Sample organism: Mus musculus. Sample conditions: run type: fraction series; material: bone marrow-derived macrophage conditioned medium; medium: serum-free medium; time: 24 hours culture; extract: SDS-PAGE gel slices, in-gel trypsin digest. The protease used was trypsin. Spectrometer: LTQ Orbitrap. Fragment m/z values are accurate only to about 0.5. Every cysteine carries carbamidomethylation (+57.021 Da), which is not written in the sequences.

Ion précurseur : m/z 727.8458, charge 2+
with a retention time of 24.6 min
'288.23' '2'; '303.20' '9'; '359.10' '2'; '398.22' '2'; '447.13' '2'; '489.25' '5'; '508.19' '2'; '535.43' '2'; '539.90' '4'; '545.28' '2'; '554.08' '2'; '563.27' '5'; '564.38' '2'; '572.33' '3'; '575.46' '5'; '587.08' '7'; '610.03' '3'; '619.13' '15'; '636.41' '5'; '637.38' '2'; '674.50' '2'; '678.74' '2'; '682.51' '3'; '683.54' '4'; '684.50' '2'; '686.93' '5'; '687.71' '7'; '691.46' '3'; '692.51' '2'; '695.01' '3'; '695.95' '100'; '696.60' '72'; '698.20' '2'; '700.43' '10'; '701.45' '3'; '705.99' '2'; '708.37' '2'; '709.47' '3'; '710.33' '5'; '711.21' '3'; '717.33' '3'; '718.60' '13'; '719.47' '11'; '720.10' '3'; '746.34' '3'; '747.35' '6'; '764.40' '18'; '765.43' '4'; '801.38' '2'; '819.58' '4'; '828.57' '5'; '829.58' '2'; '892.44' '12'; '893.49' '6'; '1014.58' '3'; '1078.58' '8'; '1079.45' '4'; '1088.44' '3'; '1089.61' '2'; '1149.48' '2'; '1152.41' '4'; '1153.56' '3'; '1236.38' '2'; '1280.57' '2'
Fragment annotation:
303.20	y2 +QR
489.25	y4 +GE
636.41	y5 +M(+15.99)
764.40	y6 +Q
892.44	y7 +K
1078.58	y8 +W
539.90	y8++
575.46	y9++ +A
563.27	b5
691.46	b6 +K
819.58	b7 +Q
1152.41	b10 +M(+15.99)GE
1280.57	b11 +Q
746.34	y6-H2O
747.35	y6-NH3
359.10	b4-H2O
545.28	b5-H2O
801.38	b7-H2O
535.43	a5
619.13	y10++ or y5-NH3
718.60	prec-H2O++
564.38	b5 iso1
637.38	y5 iso1
765.43	y6 iso1
893.49	y7 iso1
1079.45	y8 iso1
1153.56	b10 iso1
Top hit: AFSAWKQM(+15.99)GEQR
Assignment confidence: 99%
Runners-up: none found
PTMs: oxidation on M8; Elemental formula: C63H95N19O19S; Calculated mass: 1453.6772 Da; Error: -0.1 ppm